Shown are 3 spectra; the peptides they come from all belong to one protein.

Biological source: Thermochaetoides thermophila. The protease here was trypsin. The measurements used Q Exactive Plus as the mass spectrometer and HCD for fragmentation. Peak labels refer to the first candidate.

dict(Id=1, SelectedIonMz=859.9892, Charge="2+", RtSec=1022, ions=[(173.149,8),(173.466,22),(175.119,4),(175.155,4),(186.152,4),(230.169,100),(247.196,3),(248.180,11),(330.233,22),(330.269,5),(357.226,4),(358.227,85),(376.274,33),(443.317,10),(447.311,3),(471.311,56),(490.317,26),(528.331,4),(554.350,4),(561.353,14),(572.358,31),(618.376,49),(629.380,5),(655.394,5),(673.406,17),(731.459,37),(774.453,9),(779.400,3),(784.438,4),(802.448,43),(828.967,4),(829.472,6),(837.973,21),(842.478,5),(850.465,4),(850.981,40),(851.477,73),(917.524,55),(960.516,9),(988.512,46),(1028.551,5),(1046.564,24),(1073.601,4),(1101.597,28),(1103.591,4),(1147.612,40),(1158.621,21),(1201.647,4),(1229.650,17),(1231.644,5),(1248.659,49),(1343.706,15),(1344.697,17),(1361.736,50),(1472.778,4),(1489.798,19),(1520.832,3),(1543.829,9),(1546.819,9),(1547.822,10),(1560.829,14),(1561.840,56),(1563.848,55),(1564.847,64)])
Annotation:
m/z 376.274: y1 +K(+229.16)
m/z 490.317: y2 +N
m/z 561.353: y3 +A
m/z 618.376: y4 +G
m/z 731.459: y5 +L
m/z 917.524: y7 +GE
m/z 1046.564: y8 +E
m/z 1147.612: y9 +T
m/z 1248.659: y10 +T
m/z 1361.736: y11 +L
m/z 358.227: b1 +(+229.16)-Q
m/z 471.311: b2 +L
m/z 572.358: b3 +T
m/z 673.406: b4 +T
m/z 802.448: b5 +E
m/z 988.512: b7 +GE
m/z 1101.597: b8 +L
m/z 1158.621: b9 +G
m/z 1229.650: b10 +A
m/z 1343.706: b11 +N
m/z 1028.551: y8-H2O
m/z 1231.644: y10-NH3
m/z 554.350: b3-H2O
m/z 655.394: b4-H2O
m/z 784.438: b5-H2O
m/z 330.233: a1
m/z 443.317: a2
m/z 774.453: a5
m/z 960.516: a7
m/z 1073.601: a8
m/z 850.981: prec-H2O 2+
m/z 851.477: prec-NH3 2+
m/z 230.169: cleaved tag
Proposed peptides:
  (+229.16)-QLTTEGELGANK(+229.16)	high

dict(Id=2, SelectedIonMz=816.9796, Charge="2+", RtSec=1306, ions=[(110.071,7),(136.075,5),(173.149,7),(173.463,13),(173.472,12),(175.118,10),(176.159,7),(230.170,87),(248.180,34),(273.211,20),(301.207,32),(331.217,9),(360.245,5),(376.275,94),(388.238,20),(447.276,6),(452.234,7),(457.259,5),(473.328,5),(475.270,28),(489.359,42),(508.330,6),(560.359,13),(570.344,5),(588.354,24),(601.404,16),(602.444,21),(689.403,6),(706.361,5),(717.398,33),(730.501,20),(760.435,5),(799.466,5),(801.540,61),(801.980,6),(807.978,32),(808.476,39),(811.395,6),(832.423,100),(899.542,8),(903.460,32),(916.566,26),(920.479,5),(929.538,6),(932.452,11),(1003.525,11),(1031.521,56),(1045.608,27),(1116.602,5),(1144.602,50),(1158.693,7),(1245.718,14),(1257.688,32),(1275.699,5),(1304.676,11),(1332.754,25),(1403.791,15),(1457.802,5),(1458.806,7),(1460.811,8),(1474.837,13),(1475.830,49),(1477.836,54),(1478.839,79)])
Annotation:
m/z 376.275: y1 +K(+229.16)
m/z 489.359: y2 +I
m/z 602.444: y3 +L
m/z 730.501: y4 +Q
m/z 801.540: y5 +A
m/z 916.566: y6 +D
m/z 1045.608: y7 +E
m/z 1158.693: y8 +I
m/z 1245.718: y9 +S
m/z 1332.754: y10 +S
m/z 301.207: b1 +(+229.16)-A
m/z 388.238: b2 +S
m/z 475.270: b3 +S
m/z 588.354: b4 +I
m/z 717.398: b5 +E
m/z 832.423: b6 +D
m/z 903.460: b7 +A
m/z 1031.521: b8 +Q
m/z 1144.602: b9 +L
m/z 1257.688: b10 +I
m/z 899.542: y6-NH3
m/z 457.259: b3-H2O
m/z 570.344: b4-H2O
m/z 273.211: a1
m/z 360.245: a2
m/z 447.276: a3
m/z 560.359: a4
m/z 689.403: a5
m/z 1003.525: a8
m/z 1116.602: a9
m/z 807.978: prec-H2O 2+
m/z 230.170: cleaved tag
m/z 808.476: prec-H2O 2+ iso1
Proposed peptides:
  (+229.16)-ASSIEDAQLIK(+229.16)	high

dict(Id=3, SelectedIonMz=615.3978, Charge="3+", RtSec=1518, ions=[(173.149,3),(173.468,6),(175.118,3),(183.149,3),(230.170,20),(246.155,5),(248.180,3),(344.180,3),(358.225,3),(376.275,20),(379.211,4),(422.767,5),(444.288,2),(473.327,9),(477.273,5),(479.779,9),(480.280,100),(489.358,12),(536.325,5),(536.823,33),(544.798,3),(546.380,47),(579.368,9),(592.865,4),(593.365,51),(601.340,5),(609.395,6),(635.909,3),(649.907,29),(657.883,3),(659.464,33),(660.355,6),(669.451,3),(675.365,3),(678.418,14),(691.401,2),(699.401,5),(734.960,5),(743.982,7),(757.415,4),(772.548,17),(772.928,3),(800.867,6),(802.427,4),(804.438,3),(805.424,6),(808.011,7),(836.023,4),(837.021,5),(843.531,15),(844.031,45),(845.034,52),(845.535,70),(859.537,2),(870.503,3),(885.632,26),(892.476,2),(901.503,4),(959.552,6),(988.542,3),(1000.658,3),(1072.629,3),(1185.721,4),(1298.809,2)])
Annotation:
m/z 376.275: y1 +K(+229.16)
m/z 489.358: y2 +L
m/z 546.380: y3 +G
m/z 659.464: y4 +L
m/z 772.548: y5 +L
m/z 885.632: y6 +I
m/z 1000.658: y7 +D
m/z 743.982: y9 2+ +K(+229.16)E
m/z 358.225: b1 +(+229.16)-Q
m/z 422.767: b3 2+ +K(+229.16)E
m/z 959.552: b4 +D
m/z 480.280: b4 2+
m/z 1072.629: b5 +I
m/z 536.823: b5 2+
m/z 1185.721: b6 +L
m/z 593.365: b6 2+
m/z 1298.809: b7 +L
m/z 649.907: b7 2+
m/z 678.418: b8 2+ +G
m/z 734.960: b9 2+ +L
m/z 609.395: prec-H2O 3+
m/z 230.170: cleaved tag
Proposed peptides:
  (+229.16)-QK(+229.16)EDILLGLK(+229.16)	high

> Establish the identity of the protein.
Cation-transporting ATPase-like protein (CTHT_0032200, G0S4Z4, Chaetomium thermophilum).

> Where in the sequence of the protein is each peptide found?
ASSIEDAQLIK (90-100), QLTTEGELGANK (682-693), QKEDILLGLK (839-848).

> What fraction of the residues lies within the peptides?
The peptides include 33 of the 1328 residues of the protein (2%).